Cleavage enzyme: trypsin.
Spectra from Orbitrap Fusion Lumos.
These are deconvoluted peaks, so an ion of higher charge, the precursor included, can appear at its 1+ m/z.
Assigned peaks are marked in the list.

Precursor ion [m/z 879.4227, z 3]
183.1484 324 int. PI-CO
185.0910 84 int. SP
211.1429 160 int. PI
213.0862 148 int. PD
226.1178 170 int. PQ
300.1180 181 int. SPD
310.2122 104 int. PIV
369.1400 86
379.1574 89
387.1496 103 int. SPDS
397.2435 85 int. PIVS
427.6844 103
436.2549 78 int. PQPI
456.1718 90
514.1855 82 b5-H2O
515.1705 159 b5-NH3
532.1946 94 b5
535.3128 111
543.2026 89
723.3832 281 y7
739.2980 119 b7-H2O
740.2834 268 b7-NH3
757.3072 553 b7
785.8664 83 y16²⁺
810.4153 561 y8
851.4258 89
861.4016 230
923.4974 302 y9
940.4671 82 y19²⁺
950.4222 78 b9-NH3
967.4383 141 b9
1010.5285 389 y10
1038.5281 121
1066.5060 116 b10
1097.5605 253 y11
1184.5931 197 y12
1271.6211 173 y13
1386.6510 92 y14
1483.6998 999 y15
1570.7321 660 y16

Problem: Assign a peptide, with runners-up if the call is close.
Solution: QDSNSPQPIVSPDSSSSLSSTTSSLK (very high, 99%)

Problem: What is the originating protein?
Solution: Protein ECM21 (ECM21, P38167), residues 488 to 513.